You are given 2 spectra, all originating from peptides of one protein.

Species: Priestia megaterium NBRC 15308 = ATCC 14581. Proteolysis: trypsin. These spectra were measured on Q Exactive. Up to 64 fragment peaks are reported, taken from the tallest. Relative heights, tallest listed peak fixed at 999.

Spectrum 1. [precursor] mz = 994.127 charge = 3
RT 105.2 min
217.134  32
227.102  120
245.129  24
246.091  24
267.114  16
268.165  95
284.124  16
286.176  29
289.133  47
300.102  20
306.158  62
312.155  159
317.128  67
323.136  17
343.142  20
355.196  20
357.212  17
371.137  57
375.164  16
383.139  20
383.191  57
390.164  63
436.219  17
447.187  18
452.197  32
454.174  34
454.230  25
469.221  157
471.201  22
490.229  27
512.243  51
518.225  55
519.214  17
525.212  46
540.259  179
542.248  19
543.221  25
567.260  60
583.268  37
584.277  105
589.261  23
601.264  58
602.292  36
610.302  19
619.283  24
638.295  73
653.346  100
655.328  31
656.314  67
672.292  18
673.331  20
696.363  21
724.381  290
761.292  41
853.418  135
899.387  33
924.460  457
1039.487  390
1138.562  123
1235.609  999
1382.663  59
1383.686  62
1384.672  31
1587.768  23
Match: ATIANMAPEYGATCGFFPVDAEALAYMR 0.99
Marked peaks:
- 306.158: y2
- 469.221: y3
- 540.259: y4
- 653.346: y5
- 724.381: y6
- 853.418: y7
- 924.460: y8
- 1039.487: y9
- 1138.562: y10
- 1235.609: y11
- 1382.663: y12
- 286.176: b3
- 357.212: b4
- 602.292: b6
- 673.331: b7
- 289.133: y2-NH3
- 452.197: y3-NH3
- 268.165: b3-H2O
- 454.230: b5-NH3
- 584.277: b6-H2O
- 655.328: b7-H2O
- 656.314: b7-NH3
- 217.134: internal FP-CO
- 227.102: internal PE
- 245.129: internal FP
- 246.091: internal NM
- 312.155: internal PVD
- 317.128: internal ANM
- 383.191: internal PVDA
- 390.164: internal PEY
- 447.187: internal PEYG
- 518.225: internal PEYGA
- 583.268: internal PVDAEA

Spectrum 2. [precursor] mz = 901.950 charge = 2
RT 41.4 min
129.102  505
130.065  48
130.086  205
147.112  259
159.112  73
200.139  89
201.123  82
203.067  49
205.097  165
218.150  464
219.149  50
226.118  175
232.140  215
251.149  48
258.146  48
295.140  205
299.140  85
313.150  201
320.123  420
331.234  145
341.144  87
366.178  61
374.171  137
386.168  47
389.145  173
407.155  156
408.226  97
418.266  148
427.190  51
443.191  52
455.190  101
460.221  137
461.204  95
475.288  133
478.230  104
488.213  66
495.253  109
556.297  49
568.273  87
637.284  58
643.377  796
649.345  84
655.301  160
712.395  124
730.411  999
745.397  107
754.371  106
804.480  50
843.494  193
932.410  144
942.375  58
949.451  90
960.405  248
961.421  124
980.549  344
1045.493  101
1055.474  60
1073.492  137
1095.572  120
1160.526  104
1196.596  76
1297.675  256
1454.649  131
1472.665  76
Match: FGDSVTTDHISPAGSIAK 0.99
Marked peaks:
- 147.112: y1
- 218.150: y2
- 331.234: y3
- 418.266: y4
- 475.288: y5
- 643.377: y7
- 730.411: y8
- 843.494: y9
- 980.549: y10
- 1095.572: y11
- 1297.675: y13
- 649.345: y13++
- 205.097: b2
- 320.123: b3
- 407.155: b4
- 960.405: b9
- 1073.492: b10
- 1160.526: b11
- 1472.665: b15
- 129.102: y1-H2O
- 130.086: y1-NH3
- 200.139: y2-H2O
- 201.123: y2-NH3
- 712.395: y8-H2O
- 389.145: b4-H2O
- 488.213: b5-H2O
- 1055.474: b10-H2O
- 1454.649: b15-H2O
- 932.410: a9
- 1045.493: a10
- 203.067: internal DS
- 226.118: internal PAG
- 251.149: internal HI
- 258.146: internal GSI
- 313.150: internal SPAG
- 366.178: internal DHI
- 455.190: internal TTDH

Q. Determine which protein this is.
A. Aconitate hydratase (acnA, A0A0B6AKJ4).

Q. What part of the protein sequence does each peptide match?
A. ATIANMAPEYGATCGFFPVDAEALAYMR (302-329), FGDSVTTDHISPAGSIAK (678-695).

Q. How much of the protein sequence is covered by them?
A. Coverage by residue: 46 of 906 (5%).